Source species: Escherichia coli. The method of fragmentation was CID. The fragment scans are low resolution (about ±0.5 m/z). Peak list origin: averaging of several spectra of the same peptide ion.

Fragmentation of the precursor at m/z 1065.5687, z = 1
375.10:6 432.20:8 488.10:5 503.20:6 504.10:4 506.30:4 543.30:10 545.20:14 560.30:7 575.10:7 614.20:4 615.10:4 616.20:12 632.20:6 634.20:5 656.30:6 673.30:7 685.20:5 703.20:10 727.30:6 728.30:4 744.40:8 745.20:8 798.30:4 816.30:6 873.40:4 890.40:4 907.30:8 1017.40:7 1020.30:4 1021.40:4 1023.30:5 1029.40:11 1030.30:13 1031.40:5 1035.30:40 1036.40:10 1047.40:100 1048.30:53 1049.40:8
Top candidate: SAYALGASLGR
Certainty: 0.99
Backbone bonds with an ion: 4 of 10 | From protein: FKBP-type peptidyl-prolyl cis-trans isomerase FkpA (fkpA, P45523) | Residues: 48-58 | Organism: Escherichia coli | Order not fixed by the main ion series: S1-Y3, A7-R11
Assigned peaks: prec-H2O 1047.40; b6-H2O 545.20; b7-H2O 616.20; y6-NH3 543.30; b8-H2O 703.20; y8 744.40; y7 673.30; y6 560.30; y5 503.20; b10-H2O 873.40